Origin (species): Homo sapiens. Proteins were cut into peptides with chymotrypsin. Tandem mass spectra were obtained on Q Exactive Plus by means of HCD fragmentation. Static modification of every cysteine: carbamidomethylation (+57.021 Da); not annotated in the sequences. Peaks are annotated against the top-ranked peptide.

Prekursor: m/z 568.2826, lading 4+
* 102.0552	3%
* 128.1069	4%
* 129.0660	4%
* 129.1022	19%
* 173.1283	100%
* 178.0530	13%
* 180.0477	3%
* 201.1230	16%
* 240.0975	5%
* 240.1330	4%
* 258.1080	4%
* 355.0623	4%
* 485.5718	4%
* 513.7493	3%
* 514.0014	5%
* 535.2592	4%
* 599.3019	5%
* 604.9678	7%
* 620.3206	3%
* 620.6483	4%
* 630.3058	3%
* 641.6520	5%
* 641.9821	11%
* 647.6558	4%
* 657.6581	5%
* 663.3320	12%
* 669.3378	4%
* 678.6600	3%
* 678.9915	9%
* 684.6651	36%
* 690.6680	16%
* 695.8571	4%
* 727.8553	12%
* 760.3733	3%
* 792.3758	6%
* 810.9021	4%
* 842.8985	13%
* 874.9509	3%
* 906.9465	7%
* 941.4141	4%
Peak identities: y7 941.4141 | y8(2+) +K 535.2592 | y9(2+) +K 599.3019 | y12(2+) +GAE 727.8553 | y12(3+) 485.5718 | y13(2+) +E 792.3758 | y14(2+) +T 842.8985 | y15(2+) +K 906.9465 | y15(3+) 604.9678 | y16(3+) +Q 647.6558 | y17(3+) +E 690.6680 | b2 +SI 201.1230 | y12-64(2+) 695.8571 | y13-64(2+) 760.3733 | y14-64(2+) 810.9021 | y15-64(2+) 874.9509 | a2 173.1283 | internal-GA 129.0660 | internal-EQ-18 240.0975 | internal-EQ 258.1080 | E immonium 102.0552
Shortlist: {"SIEQKTEGAEKKQQM[+15.9949]AREY": "99%"}
Calculated monoisotopic mass: 2269.1009 Da
Mass error: +0.2 ppm
Intensity explained: 60%
Cleavages seen: 9 of 18
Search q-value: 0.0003
From protein: 14-3-3 protein zeta/delta (YWHAZ, P63104)
Position in protein: 64-82
Taxon: Homo sapiens
Peptide ends: one end was not made by the enzyme